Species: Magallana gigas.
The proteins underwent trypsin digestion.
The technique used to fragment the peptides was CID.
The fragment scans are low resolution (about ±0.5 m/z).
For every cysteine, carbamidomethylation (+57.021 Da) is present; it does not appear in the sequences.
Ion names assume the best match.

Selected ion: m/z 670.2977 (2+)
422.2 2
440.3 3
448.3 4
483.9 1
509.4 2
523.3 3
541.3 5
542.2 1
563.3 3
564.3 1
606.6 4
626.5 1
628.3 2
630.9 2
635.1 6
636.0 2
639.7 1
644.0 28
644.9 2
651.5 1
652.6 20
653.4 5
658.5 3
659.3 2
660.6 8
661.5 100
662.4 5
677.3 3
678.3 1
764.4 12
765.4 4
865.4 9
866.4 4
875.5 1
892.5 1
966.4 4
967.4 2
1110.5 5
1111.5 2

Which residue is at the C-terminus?
Arginine [R].

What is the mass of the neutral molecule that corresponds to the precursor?
Subtract 1.00728 from the m/z and multiply the result by 2: 1338.581 Da.

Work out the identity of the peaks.
448.3: y(3), 563.3: y(4), 677.3: y(5), 764.4: y(6), 865.4: y(7), 966.4: y(8), 1110.5: y(10), 661.5: prec-H2O++, 564.3: y(4) isotope, 678.3: y(5) isotope, 765.4: y(6) isotope, 866.4: y(7) isotope, 967.4: y(8) isotope, 1111.5: y(10) isotope

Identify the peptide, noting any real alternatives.
QTGSTTSNDCIR [confident, 99%]